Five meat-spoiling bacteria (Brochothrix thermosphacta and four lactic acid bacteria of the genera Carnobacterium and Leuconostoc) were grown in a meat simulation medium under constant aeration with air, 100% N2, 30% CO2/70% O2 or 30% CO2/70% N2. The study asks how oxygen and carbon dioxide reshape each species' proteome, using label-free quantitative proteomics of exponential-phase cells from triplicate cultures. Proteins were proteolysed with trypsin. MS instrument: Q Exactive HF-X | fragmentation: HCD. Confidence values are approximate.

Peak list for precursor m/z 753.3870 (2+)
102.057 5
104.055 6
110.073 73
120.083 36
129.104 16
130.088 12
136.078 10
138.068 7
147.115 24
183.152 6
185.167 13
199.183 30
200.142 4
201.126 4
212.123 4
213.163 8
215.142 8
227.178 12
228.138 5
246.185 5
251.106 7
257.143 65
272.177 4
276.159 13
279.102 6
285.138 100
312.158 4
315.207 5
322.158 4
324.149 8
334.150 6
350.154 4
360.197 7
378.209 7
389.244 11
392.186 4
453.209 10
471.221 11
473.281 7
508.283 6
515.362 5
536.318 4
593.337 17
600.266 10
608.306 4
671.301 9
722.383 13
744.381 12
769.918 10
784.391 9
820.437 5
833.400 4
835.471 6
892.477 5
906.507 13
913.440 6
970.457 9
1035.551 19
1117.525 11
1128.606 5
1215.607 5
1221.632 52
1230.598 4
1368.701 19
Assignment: HFWEAIEGFLEK (confident)
Molecular formula: C73H100N16O19 | Theoretical neutral mass: 1504.7351 Da | Mass error: +16.2 ppm | Intensity explained: 70% | Bonds covered: 11 of 11 | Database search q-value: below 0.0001 | Precursor neutral mass: 1504.759 Da | Residues the ladder does not order: none
Ion assignments:
147.115,y1
276.159,y2
389.244,y3
536.318,y4
593.337,y5
722.383,y6
835.471,y7
906.507,y8
1035.551,y9
1221.632,y10
1368.701,y11
285.138,b2
471.221,b3
600.266,b4
671.301,b5
784.391,b6
913.440,b7
970.457,b8
1117.525,b9
129.104,y1-18
130.088,y1-17
453.209,b3-18
257.143,a2
744.381,parent-18^2+
102.057,immonium E
110.073,immonium H
120.083,immonium F